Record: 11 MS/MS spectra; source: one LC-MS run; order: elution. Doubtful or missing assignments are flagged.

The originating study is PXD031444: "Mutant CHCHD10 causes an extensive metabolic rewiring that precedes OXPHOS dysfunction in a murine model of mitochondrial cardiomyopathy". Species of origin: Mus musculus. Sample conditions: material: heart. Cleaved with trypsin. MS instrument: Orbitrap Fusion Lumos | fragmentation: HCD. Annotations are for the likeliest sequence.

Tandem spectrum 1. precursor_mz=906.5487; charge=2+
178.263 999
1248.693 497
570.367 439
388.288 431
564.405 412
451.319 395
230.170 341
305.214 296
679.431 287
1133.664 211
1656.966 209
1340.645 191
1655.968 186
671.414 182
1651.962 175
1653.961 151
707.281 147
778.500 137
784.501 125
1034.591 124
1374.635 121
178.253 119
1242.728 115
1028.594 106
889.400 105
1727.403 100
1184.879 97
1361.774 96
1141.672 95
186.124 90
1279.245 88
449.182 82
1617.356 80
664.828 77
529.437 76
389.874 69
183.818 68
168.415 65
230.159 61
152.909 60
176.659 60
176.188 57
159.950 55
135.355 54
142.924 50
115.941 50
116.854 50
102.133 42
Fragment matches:
| m/z | ion |
|---|---|
| 451.319 | y1 +K[+304.2071] |
| 564.405 | y2 +I |
| 679.431 | y3 +D |
| 778.500 | y4 +V |
| 1028.594 | y6 +SY |
| 1141.672 | y7 +L |
| 1242.728 | y8 +T |
| 570.367 | b2 +K[+304.2071]H |
| 671.414 | b3 +T |
| 784.501 | b4 +L |
| 1034.591 | b6 +SY |
| 1133.664 | b7 +V |
| 1248.693 | b8 +D |
| 1361.774 | b9 +I |
| 305.214 | intact tag |
Leading candidate: K[+304.2071]HTLSYVDIK[+304.2071] [95%]
Modifications: a TMTpro tag on K1 and a TMTpro tag on K10 | Molecular formula: C71[13C]14H140N16[15N]4O22 | Monoisotopic mass: 1811.0802 Da | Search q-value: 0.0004 | Protein's organism: Mus musculus

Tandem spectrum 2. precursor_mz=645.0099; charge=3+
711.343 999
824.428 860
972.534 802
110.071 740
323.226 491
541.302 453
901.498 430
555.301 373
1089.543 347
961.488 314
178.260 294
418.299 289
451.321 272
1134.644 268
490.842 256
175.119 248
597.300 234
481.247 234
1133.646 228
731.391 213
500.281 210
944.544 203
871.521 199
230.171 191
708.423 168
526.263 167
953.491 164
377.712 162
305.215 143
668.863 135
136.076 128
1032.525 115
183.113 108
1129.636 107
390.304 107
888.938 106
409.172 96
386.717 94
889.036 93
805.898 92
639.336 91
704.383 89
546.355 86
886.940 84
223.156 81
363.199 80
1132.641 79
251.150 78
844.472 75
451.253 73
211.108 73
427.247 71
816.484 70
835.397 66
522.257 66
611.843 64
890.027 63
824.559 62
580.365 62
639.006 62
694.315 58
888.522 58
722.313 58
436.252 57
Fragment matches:
| m/z | ion |
|---|---|
| 175.119 | y1 +R |
| 363.199 | y3 +ST |
| 526.263 | y4 +Y |
| 597.300 | y5 +A |
| 711.343 | y6 +N |
| 824.428 | y7 +L |
| 961.488 | y8 +H |
| 481.247 | y8(2+) |
| 1032.525 | y9 +A |
| 1089.543 | y10 +G |
| 731.391 | b4 |
| 844.472 | b5 +I |
| 901.498 | b6 +G |
| 972.534 | b7 +A |
| 555.301 | b8(2+) +H |
| 611.843 | b9(2+) +L |
| 668.863 | b10(2+) +N |
| 704.383 | b11(2+) +A |
| 694.315 | y6-NH3 |
| 816.484 | a5 |
| 944.544 | a7 |
| 639.006 | p-H2O(3+) |
| 639.336 | p-NH3(3+) |
| 183.113 | internal-S[-18.0106]I |
| 223.156 | internal-HL-CO |
| 251.150 | internal-HL |
| 110.071 | immonium H |
| 136.076 | immonium Y |
| 305.215 | intact tag |
Leading candidate: [+304.2071]-EVES[-18.0106]IGAHLNAYSTR [30%]; or [+304.2071]-E[-18.0106]VESIGAHLNAYSTR [30%]; or [+304.2071]-EVE[-18.0106]SIGAHLNAYSTR [30%]
Same sequence; the site is what is uncertain.
Protein's organism: Mus musculus

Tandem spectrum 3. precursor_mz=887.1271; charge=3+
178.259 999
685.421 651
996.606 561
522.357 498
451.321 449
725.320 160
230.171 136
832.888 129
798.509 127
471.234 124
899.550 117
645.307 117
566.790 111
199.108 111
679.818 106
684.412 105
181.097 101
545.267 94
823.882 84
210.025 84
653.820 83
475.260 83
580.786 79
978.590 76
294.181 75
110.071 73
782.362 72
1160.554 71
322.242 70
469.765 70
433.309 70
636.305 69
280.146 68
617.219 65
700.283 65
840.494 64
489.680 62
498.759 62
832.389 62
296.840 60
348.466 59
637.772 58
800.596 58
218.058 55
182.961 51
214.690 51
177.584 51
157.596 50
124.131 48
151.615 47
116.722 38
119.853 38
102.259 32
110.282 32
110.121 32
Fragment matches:
| m/z | ion |
|---|---|
| 451.321 | y1 +K[+304.2071] |
| 522.357 | y2 +A |
| 685.421 | y3 +Y |
| 798.509 | y4 +I |
| 899.550 | y5 +T |
| 996.606 | y6 +P |
| 433.309 | b1 +[+304.2071]-K |
| 684.412 | b3 +HN |
| 545.267 | b6(2+) +NC[+57.0215]M |
| 1160.554 | b7 +A |
| 580.786 | b7(2+) |
| 645.307 | b8(2+) +E |
| 725.320 | b9(2+) +C[+57.0215] |
| 832.389 | b11(2+) +LT |
| 978.590 | y6-H2O |
| 471.234 | b5-NH3(2+) |
| 636.305 | b8-H2O(2+) |
| 823.882 | b11-NH3(2+) |
| 181.097 | internal-TP-H2O |
| 199.108 | internal-TP |
| 110.071 | immonium H |
Leading candidate: [+304.2071]-KHNNC[+57.0215]MAEC[+57.0215]LTPTIYAK[+304.2071] [80%]; or K[+304.2071]HNNC[+57.0215]MAEC[+57.0215]LTPTIYAK[+304.2071] [20%]
Same sequence; the site is what is uncertain.
Protein's organism: Mus musculus

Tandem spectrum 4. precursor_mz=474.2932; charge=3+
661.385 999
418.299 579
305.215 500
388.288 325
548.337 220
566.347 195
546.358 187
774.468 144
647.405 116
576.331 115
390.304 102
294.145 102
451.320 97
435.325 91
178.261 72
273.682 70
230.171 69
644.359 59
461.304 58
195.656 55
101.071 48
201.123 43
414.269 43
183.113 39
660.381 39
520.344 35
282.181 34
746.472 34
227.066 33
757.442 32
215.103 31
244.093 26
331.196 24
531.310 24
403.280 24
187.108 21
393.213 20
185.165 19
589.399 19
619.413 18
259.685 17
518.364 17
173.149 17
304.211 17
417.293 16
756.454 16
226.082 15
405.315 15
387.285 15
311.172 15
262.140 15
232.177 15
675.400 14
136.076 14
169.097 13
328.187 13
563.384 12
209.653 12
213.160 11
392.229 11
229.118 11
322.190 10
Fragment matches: no assignments
Leading candidate: unassigned

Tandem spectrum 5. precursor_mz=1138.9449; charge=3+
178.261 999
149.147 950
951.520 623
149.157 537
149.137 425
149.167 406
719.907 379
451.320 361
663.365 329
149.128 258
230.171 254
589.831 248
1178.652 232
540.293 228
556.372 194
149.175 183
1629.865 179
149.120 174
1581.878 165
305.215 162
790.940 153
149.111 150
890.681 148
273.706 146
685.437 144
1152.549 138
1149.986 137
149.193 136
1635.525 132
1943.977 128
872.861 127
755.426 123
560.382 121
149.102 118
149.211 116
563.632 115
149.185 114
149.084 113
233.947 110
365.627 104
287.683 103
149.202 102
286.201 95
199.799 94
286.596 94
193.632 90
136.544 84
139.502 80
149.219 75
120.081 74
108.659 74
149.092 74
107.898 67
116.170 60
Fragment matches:
| m/z | ion |
|---|---|
| 451.320 | y1 +K[+304.2071] |
| 556.372 | y4(2+) +EVK[+304.2071] |
| 560.382 | b2 +[+304.2071]-VR |
| 951.520 | b5 +FED |
| 540.293 | b7(2+) +GA |
| 1178.652 | b8 +V |
| 589.831 | b8(2+) |
| 663.365 | b9(2+) +F |
| 719.907 | b10(2+) +L |
| 755.426 | b11(2+) +A |
| 790.940 | b12(2+) +A |
| 120.081 | immonium F |
| 305.215 | intact tag |
Leading candidate: [+304.2071]-VRFEDGAVFLAAC[+57.0215]SSGDTDEVK[+304.2071]K[+304.2071] selected as M+1 [90%]
Modifications: a TMTpro tag on the N-terminus, carbamidomethylation on C13, a TMTpro tag on K22 and a TMTpro tag on K23 | Molecular formula: C131[13C]21H244N32[15N]6O47S | Monoisotopic mass: 3412.8118 Da | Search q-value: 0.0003 | Protein's organism: Mus musculus

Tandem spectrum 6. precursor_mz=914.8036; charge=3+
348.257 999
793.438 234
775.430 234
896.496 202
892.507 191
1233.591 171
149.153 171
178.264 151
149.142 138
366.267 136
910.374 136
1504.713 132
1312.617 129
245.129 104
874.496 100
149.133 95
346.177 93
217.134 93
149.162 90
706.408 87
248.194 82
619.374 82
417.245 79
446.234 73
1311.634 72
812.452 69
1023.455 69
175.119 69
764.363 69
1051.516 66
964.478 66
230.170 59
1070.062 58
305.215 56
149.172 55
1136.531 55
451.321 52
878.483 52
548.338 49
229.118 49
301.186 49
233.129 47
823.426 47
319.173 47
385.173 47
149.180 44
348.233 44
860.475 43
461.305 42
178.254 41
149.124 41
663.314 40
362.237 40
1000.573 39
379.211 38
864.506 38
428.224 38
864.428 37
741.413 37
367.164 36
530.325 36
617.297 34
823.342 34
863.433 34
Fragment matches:
| m/z | ion |
|---|---|
| 175.119 | y1 +R |
| 319.173 | y3 +GS |
| 663.314 | y6 +SQE |
| 823.342 | y7 +C[+57.0215] |
| 910.374 | y8 +S |
| 1023.455 | y9 +L |
| 1136.531 | y10 +L |
| 1233.591 | y11 +P |
| 617.297 | y11(2+) |
| 1504.713 | y14 +PSS |
| 362.237 | b1 +[+304.2071]-G |
| 461.305 | b2 +V |
| 548.338 | b3 +S |
| 619.374 | b4 +A |
| 706.408 | b5 +S |
| 793.438 | b6 +S |
| 892.507 | b7 +V |
| 245.129 | y2-NH3 |
| 530.325 | b3-H2O |
| 775.430 | b6-H2O |
| 874.496 | b7-H2O |
| 864.506 | a7 |
| 346.177 | internal-PFT |
| 305.215 | intact tag |
Leading candidate: [+304.2071]-GVSASSVPFTPSSPLLSC[+57.0215]SQEGSR selected as M+1 [99%]
Modifications: a TMTpro tag on the N-terminus and carbamidomethylation on C18 | Molecular formula: C110[13C]7H190N30[15N]2O41S | Monoisotopic mass: 2740.3662 Da | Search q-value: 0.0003 | Protein's organism: Mus musculus

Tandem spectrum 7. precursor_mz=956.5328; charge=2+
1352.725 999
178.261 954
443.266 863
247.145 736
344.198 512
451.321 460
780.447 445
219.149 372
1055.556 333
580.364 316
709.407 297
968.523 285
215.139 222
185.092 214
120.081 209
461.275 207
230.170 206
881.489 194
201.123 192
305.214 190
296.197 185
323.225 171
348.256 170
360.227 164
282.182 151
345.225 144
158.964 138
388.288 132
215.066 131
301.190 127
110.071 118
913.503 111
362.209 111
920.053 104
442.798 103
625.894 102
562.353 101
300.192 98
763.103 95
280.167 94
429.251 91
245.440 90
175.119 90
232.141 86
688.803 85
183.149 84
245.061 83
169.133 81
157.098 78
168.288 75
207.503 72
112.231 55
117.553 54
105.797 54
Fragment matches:
| m/z | ion |
|---|---|
| 451.321 | y1 +K[+304.2071] |
| 580.364 | y2 +E |
| 709.407 | y3 +E |
| 780.447 | y4 +A |
| 881.489 | y5 +T |
| 968.523 | y6 +S |
| 1055.556 | y7 +S |
| 1352.725 | y10 +PSL |
| 247.145 | b2 +VF |
| 360.227 | b3 +L |
| 461.275 | b4 +T |
| 562.353 | y2-H2O |
| 443.266 | b4-H2O |
| 219.149 | a2 |
| 157.098 | internal-PS-CO |
| 185.092 | internal-PS |
| 201.123 | internal-TV |
| 215.139 | internal-LT |
| 344.198 | internal-FLT-H2O |
| 362.209 | internal-FLT |
| 120.081 | immonium F |
| 305.214 | intact tag |
Leading candidate: VFLTVPSLSSTAEEK[+304.2071] [99%]
Modifications: a TMTpro tag on K15 | Molecular formula: C80[13C]7H143N17[15N]2O28 | Monoisotopic mass: 1911.0525 Da | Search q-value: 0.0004 | Protein's organism: Mus musculus

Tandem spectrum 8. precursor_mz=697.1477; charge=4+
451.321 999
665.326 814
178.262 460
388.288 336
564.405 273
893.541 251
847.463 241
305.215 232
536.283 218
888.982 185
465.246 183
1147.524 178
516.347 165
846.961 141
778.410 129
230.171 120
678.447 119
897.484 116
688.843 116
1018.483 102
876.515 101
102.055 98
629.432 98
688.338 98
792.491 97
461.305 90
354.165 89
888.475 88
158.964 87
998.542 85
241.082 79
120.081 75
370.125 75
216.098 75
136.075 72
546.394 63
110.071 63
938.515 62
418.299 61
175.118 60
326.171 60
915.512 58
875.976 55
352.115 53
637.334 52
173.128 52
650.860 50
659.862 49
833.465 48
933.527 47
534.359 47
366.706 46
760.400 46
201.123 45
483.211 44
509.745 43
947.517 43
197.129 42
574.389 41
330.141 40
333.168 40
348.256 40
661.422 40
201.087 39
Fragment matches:
| m/z | ion |
|---|---|
| 451.321 | y1 +K[+304.2071] |
| 564.405 | y2 +L |
| 678.447 | y3 +N |
| 792.491 | y4 +N |
| 893.541 | y5 +T |
| 465.246 | b1 +[+304.2071]-C[+57.0215] |
| 536.283 | b2 +A |
| 665.326 | b3 +E |
| 778.410 | b4 +L |
| 1018.483 | b6 +EE[-18.0106] |
| 1147.524 | b7 +E |
| 846.961 | b9(2+) +LK[+304.2071] |
| 897.484 | b10(2+) +T |
| 546.394 | y2-H2O |
| 661.422 | y3-NH3 |
| 876.515 | y5-NH3 |
| 760.400 | b4-H2O |
| 888.475 | b10-H2O(2+) |
| 637.334 | a3 |
| 173.128 | internal-TV-CO |
| 201.087 | internal-AE |
| 201.123 | internal-TV |
| 216.098 | internal-TN |
| 241.082 | internal-EE[-18.0106] |
| 330.141 | internal-TNN |
| 352.115 | internal-EE[-18.0106]E-H2O |
| 354.165 | internal-LEE[-18.0106] |
| 370.125 | internal-EE[-18.0106]E |
| 483.211 | internal-ELEE[-18.0106] |
| 516.347 | internal-K[+304.2071]T-H2O |
| 534.359 | internal-K[+304.2071]T |
| 102.055 | immonium E |
| 305.215 | intact tag |
| 847.463 | b9(2+) isotope |
| 888.982 | b10-H2O(2+) isotope |
Leading candidate: [+304.2071]-C[+57.0215]AELEE[-18.0106]ELK[+304.2071]TVTNNLK[+304.2071] [45%]; or [+304.2071]-C[+57.0215]AELE[-18.0106]EELK[+304.2071]TVTNNLK[+304.2071] [40%]
Same sequence; the site is what is uncertain.
Protein's organism: Mus musculus

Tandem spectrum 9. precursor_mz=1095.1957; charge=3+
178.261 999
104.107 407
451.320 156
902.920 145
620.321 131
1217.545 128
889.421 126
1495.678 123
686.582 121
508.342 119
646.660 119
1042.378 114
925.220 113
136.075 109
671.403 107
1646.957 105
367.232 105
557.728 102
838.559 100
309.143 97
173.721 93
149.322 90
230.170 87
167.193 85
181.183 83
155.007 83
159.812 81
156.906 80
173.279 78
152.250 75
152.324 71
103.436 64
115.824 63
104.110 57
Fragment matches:
| m/z | ion |
|---|---|
| 451.320 | y1 +K[+304.2071] |
| 508.342 | y2 +G |
| 671.403 | y3 +Y |
| 620.321 | b3 +[+304.2071]-Q[+0.9840]AD |
| 889.421 | b6 +GPD |
| 1217.545 | b9-H2O |
| 136.075 | immonium Y |
Leading candidate: [+304.2071]-Q[+0.9840]ADGPDMQSLFTQYFQSM[+15.9949]TDYGK[+304.2071] [80%]; or [+304.2071]-Q[+0.9840]ADGPDM[+15.9949]QSLFTQYFQSMTDYGK[+304.2071] [5%]
Same sequence; the site is what is uncertain.
Protein's organism: Mus musculus

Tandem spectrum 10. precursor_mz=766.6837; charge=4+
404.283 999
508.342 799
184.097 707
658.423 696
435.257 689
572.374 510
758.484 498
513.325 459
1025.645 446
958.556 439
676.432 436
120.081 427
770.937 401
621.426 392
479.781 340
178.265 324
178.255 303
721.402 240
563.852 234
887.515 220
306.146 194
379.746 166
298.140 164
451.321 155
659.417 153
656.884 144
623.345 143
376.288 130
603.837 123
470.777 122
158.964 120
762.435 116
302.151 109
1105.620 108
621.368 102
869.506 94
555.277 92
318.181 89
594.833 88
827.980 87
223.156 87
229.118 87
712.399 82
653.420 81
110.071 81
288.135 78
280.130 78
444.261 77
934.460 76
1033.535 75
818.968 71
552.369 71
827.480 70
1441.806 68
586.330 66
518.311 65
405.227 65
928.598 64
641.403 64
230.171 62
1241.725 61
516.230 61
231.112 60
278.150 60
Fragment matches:
| m/z | ion |
|---|---|
| 451.321 | y1 +K[+304.2071] |
| 508.342 | y2 +G |
| 621.426 | y3 +I |
| 758.484 | y4 +H |
| 379.746 | y4(2+) |
| 928.598 | y6 +GI |
| 1025.645 | y7 +P |
| 513.325 | y7(2+) |
| 563.852 | y8(2+) +T |
| 1241.725 | y9 +D |
| 621.368 | y9(2+) |
| 656.884 | y10(2+) +A |
| 1441.806 | y11 +E |
| 721.402 | y11(2+) |
| 770.937 | y12(2+) +V |
| 827.480 | y13(2+) +I |
| 404.283 | b1 +[+304.2071]-V |
| 572.374 | b3 +PA |
| 887.515 | b5 +SK[+100.0160] |
| 444.261 | b5(2+) |
| 958.556 | b6 +A |
| 479.781 | b6(2+) |
| 1105.620 | b7 +F |
| 603.837 | b8(2+) +T |
| 762.435 | b11(2+) +GFI |
| 712.399 | y11-H2O(2+) |
| 818.968 | y13-NH3(2+) |
| 641.403 | b4-H2O |
| 869.506 | b5-H2O |
| 435.257 | b5-H2O(2+) |
| 470.777 | b6-H2O(2+) |
| 594.833 | b8-H2O(2+) |
| 623.345 | b9-H2O(2+) |
| 376.288 | a1 |
| 229.118 | internal-VE |
| 288.135 | internal-FTG-H2O |
| 306.146 | internal-FTG |
| 318.181 | internal-GFI |
| 405.227 | internal-PGIH |
| 518.311 | internal-PGIHI |
| 555.277 | internal-PASK[+100.0160]A |
| 110.071 | immonium H |
| 120.081 | immonium F |
| 827.980 | y13(2+) isotope |
Leading candidate: [+304.2071]-VPASK[+100.0160]AFTGFIVEADTPGIHIGK[+304.2071] [90%]
Modifications: a TMTpro tag on the N-terminus, succinylation on K5 and a TMTpro tag on K23 | Molecular formula: C129[13C]14H225N29[15N]4O40 | Monoisotopic mass: 3062.6938 Da | Protein's organism: Mus musculus

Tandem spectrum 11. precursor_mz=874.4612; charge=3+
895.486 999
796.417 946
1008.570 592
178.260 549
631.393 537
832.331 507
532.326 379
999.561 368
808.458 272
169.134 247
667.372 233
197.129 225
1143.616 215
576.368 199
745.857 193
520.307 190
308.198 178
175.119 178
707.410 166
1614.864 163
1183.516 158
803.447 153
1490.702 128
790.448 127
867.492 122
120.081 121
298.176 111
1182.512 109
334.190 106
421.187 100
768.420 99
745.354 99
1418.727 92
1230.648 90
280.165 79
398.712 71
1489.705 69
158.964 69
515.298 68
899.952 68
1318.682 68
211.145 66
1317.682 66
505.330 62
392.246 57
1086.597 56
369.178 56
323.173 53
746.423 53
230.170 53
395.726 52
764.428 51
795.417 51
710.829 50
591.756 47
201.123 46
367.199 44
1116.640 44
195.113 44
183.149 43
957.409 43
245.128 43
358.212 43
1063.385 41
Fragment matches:
| m/z | ion |
|---|---|
| 175.119 | y1 +R |
| 421.187 | y3 +MD |
| 1182.512 | y10 |
| 591.756 | y10(2+) |
| 1489.705 | y13 +PPL |
| 745.354 | y13(2+) |
| 392.246 | b1 +[+304.2071]-S |
| 505.330 | b2 +L |
| 576.368 | b3 +A |
| 707.410 | b4 +M |
| 808.458 | b5 +T |
| 790.448 | b5-H2O |
| 745.857 | y13(2+) isotope |
| 1183.516 | y10 isotope |
| 1490.702 | y13 isotope |
Leading candidate: [+304.2071]-SLAMTP[+15.9949]PLPPLPEASVYDMDR selected as M+1 [15%]; or [+304.2071]-SLAMTPP[+15.9949]LPPLPEASVYDMDR selected as M+1 [15%]
Same sequence; the site is what is uncertain.